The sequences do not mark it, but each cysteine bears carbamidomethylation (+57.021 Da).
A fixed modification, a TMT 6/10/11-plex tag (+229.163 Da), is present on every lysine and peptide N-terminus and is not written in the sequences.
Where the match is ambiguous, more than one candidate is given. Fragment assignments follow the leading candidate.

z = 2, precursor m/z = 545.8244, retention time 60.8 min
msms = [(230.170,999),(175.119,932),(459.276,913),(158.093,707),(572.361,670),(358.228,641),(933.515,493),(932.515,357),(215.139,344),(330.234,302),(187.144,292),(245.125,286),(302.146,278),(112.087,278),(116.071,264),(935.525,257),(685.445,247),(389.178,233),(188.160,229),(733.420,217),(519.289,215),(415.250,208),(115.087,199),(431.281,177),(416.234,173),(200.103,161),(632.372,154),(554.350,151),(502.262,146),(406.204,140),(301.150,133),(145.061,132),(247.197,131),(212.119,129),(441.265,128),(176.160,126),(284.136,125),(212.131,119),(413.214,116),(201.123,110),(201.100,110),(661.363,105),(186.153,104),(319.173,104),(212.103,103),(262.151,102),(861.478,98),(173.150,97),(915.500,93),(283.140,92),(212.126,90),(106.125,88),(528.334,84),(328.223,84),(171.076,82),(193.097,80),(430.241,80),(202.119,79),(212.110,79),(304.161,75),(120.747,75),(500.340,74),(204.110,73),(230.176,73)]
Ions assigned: 175.119 -> y1; 262.151 -> y2; 319.173 -> y3; 406.204 -> y4; 519.289 -> y5; 632.372 -> y6; 733.420 -> y7; 358.228 -> b1; 459.276 -> b2; 572.361 -> b3; 685.445 -> b4; 158.093 -> y1-NH3; 245.125 -> y2-NH3; 302.146 -> y3-NH3; 389.178 -> y4-NH3; 502.262 -> y5-NH3; 441.265 -> b2-H2O; 554.350 -> b3-H2O; 330.234 -> a1; 431.281 -> a2; 145.061 -> internal SG; 187.144 -> internal TI-CO; 201.123 -> internal LS; 215.139 -> internal TI; 328.223 -> internal TIL; 112.087 -> immonium R-NH3; 230.170 -> whole tag
Ranking:
* QTILSGSR	99%
Molecular formula: C43[13C]4H84N13[15N]O15
Calculated monoisotopic mass: 1089.6345 Da
Precursor error: -0.2 ppm
Share of listed intensity explained: 64%
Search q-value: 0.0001
Organism: Drosophila melanogaster
Observed mass: 1089.634 Da

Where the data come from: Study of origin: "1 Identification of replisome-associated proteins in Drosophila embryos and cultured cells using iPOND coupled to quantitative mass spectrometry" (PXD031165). The sample analysed here came from Drosophila melanogaster. The sample: material: whole embryos; time: 3-5 h after egg laying (post-MZT); extract: iPOND streptavidin pull-down of EdU-labelled nascent chromatin; multiplexed conditions: EdU pulse and thymidine chase replicates. Enzymatic digestion was performed using trypsin. Which fragmentation method? HCD.